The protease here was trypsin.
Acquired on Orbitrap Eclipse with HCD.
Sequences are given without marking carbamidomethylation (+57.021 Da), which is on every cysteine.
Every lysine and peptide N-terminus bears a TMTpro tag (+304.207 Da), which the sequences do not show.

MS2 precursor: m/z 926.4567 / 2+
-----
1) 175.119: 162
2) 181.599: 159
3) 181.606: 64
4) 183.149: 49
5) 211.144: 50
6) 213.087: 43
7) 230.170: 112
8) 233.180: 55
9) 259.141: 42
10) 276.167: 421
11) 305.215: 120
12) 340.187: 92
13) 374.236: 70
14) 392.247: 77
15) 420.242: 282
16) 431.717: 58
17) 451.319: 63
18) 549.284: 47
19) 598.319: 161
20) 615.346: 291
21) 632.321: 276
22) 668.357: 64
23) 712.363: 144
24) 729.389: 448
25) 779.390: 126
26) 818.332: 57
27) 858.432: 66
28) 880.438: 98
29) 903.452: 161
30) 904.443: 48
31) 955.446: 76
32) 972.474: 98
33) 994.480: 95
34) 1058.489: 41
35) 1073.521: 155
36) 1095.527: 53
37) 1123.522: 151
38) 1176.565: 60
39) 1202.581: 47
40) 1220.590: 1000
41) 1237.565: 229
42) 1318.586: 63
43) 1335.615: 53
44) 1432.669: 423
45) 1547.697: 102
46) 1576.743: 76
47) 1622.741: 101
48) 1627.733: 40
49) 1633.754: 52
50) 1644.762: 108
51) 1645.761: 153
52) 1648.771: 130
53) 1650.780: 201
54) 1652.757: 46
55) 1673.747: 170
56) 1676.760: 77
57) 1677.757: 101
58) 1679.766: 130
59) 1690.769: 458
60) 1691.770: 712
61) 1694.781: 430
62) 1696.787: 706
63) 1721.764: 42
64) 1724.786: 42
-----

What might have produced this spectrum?
S(+27.99)PDFTNENPLETR
Probability correct: 0.90
Next best: none

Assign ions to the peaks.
{"y(1)": 175.12, "PL-CO internal": 183.15, "PL internal": 211.14, "PD internal": 213.09, "y(2)-NH3": 259.14, "y(2)": 276.17, "tag ion": 305.22, "PLE internal": 340.19, "a(1)": 392.25, "b(1)": 420.24, "y(5)-NH3": 598.32, "y(5)": 615.35, "b(3)": 632.32, "y(6)-NH3": 712.36, "y(6)": 729.39, "b(4)": 779.39, "y(7)": 858.43, "b(5)": 880.44, "y(8)-NH3": 955.45, "y(8)": 972.47, "b(6)": 994.48, "y(9)": 1073.52, "a(7)": 1095.53, "b(7)": 1123.52, "y(10)-H2O": 1202.58, "y(10)": 1220.59, "b(8)": 1237.57, "y(11)-NH3": 1318.59, "y(11)": 1335.62, "y(12)": 1432.67, "b(11)": 1576.74}

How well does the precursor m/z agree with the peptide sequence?
With a calculated m/z of 926.4558, the error comes to +0.9 ppm.